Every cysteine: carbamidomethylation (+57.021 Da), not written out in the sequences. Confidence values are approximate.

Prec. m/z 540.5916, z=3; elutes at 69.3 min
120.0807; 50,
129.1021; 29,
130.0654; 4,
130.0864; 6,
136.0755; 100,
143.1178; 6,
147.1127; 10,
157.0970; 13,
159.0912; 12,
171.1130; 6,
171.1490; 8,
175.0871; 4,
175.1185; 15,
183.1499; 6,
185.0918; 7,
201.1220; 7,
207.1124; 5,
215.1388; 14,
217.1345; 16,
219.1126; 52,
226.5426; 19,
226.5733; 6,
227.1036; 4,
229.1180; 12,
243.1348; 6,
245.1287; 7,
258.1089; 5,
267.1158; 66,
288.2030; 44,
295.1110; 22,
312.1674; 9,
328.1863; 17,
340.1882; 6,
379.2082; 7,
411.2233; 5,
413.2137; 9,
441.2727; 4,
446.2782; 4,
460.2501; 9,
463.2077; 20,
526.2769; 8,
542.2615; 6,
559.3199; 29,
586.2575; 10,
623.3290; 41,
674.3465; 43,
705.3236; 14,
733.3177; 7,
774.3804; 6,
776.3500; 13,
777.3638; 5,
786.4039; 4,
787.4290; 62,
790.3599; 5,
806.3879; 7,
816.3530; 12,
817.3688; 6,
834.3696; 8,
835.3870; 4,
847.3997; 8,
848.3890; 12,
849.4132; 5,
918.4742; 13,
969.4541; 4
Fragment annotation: 120.0807 immonium F; 136.0755 immonium Y; 175.1185 y1; 312.1674 y5^2+; 379.2082 y3; 526.2769 y4; 586.2575 b5; 623.3290 y5; 733.3177 b6; 834.3696 b7
Candidate: NREGEFTYPFFGR
Reliability: very strong, 99%
Chemical formula: C75H102N20O21; Calculated monoisotopic mass: 1618.7528 Da; Precursor mass error: +0.1 ppm; Cleavages seen: 7 of 12; Taxon: Fervidobacterium pennivorans; Measured neutral mass: 1618.753 Da; Stretches of unproven order: N1-E5, F11-G12

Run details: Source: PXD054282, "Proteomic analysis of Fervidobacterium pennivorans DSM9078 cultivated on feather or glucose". Sample species: Fervidobacterium pennivorans DSM 9078. The sample: strain: DSM 9078; genome: CP003260. Protease used: trypsin. Instrument = Orbitrap Exploris 480.